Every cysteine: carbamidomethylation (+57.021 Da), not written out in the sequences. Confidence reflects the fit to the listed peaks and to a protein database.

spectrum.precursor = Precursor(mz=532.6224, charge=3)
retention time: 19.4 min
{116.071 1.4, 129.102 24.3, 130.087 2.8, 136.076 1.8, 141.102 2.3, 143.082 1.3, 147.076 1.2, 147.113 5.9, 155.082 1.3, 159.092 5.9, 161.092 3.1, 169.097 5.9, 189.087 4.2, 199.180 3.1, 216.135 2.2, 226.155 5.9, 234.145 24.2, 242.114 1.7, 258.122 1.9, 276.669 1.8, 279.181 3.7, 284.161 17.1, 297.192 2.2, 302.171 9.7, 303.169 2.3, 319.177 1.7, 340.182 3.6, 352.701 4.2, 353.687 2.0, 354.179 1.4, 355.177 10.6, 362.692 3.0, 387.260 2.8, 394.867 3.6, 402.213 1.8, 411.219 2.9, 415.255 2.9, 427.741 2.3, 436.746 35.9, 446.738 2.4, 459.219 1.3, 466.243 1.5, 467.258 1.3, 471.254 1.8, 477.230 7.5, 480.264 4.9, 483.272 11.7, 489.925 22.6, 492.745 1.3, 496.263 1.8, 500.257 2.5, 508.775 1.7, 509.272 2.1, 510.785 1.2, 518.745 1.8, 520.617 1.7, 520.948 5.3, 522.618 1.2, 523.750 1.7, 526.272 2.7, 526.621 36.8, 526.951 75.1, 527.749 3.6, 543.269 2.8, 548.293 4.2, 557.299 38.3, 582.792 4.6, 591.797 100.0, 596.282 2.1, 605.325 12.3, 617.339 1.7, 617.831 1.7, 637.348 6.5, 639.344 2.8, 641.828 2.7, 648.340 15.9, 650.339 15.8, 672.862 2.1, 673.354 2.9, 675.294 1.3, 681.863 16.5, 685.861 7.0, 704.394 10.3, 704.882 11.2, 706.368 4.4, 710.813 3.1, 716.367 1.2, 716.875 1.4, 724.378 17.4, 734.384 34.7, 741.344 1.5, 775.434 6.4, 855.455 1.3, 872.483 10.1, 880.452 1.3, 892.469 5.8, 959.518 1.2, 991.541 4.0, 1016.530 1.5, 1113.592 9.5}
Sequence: KPAWPGSPAVKNESK (confidence 0.99)
Modifications: none; Formula: C72H114N20O21; Calculated mass: 1594.8467 Da; Backbone bonds with an ion: 14 of 14; Observed mass: 1594.845 Da; Order not fixed by the main ion series: none
Peak assignments:
526.951 → precursor-NH3+++
557.299 → y11++
526.621 → precursor-H2O+++
436.746 → y8++
734.384 → y14++
129.102 → y1-H2O
234.145 → y2
489.925 → y14+++
724.378 → b7
681.863 → b13++
650.339 → y12++
605.325 → y5
483.272 → b4
355.177 → int PAW
704.394 → y6
872.483 → y8
1113.592 → y11
477.230 → y4
685.861 → y13++
637.348 → b6
775.434 → y7
147.113 → y1
159.092 → W immonium
169.097 → int PA
226.155 → b2
892.469 → b9
480.264 → y9++
706.368 → b7-H2O
352.701 → y6++
548.293 → y11-H2O++
991.541 → b10
279.181 → b3-H2O
362.692 → b7++
673.354 → b13-NH3++
411.219 → b8++
130.087 → y1-NH3
639.344 → int PAVKNE
641.828 → y12-NH3++
500.257 → y10-NH3++
446.738 → b9++
427.741 → y8-H2O++
303.169 → y5++
141.102 → int PA-CO
216.135 → y2-H2O
297.192 → b3
672.862 → b13-H2O++
509.272 → int PGSPAV
596.282 → int PAWPGS
353.687 → b7-H2O++
258.122 → int AW
471.254 → y9-H2O++
402.213 → b8-H2O++
242.114 → int PGS
508.775 → y10++
319.177 → b6++
617.339 → b12++
466.243 → b4-NH3
1016.530 → y10
354.179 → b7-NH3++
716.875 → b14-H2O++ M+1
155.082 → int PG
855.455 → y8-NH3
459.219 → y4-H2O
716.367 → b14-H2O++
959.518 → y9

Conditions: Experimental condition: run type: standard. MS/MS fragmentation: HCD. Source: synthetic peptides.